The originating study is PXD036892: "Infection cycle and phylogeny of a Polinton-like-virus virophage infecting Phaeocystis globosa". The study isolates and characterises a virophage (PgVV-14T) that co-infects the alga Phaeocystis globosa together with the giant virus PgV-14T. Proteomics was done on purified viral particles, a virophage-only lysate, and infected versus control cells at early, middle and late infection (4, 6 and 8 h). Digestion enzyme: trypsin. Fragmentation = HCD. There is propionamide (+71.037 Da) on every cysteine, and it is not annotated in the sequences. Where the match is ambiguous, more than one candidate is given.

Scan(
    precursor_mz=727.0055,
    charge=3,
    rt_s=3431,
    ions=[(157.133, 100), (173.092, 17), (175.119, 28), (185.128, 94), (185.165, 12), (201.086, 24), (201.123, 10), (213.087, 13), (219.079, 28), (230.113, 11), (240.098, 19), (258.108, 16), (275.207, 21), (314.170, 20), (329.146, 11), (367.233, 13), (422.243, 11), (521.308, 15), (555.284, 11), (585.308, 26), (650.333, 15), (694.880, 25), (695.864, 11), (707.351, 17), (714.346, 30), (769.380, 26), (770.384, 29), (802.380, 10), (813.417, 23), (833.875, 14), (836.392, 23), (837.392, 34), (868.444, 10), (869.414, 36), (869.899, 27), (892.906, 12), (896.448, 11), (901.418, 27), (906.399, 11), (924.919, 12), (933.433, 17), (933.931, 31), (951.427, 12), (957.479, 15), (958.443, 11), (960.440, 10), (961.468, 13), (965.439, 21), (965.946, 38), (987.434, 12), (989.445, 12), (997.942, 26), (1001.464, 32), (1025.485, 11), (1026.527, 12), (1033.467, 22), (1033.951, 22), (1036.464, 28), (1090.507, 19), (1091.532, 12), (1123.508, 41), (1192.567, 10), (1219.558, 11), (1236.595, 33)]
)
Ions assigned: a2 at 157.133, b2 at 185.128, y2 at 275.207, b3 at 314.170, internal AEQ at 329.146, y3 at 422.243, y4-CH4SO at 521.308, y4 at 585.308, y5 at 714.346, y6 at 813.417, y12++ at 833.875, y7-CH4SO at 896.448, y14-CH4SO++ at 901.418, y14-NH3++ at 924.919, y14++ at 933.433, y14++ iso1 at 933.931, y7 at 960.440, b8 at 961.468, y15-CH4SO++ at 965.946, y15-NH3++ at 989.445, y15++ at 997.942, y16-CH4SO++ at 1001.464, y16++ at 1033.467, b9 at 1090.507, b10 at 1219.558
Ranked matches:
1) LAEQAERYEEM(ox)VEYM(ox)KK: confident, 99%
Calculated monoisotopic mass: 2177.9973 Da
Mass error: -1.2 ppm
Bonds covered: 12 of 16
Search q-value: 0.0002
Order not shown by the fragments: Q4-A5, E6-Y8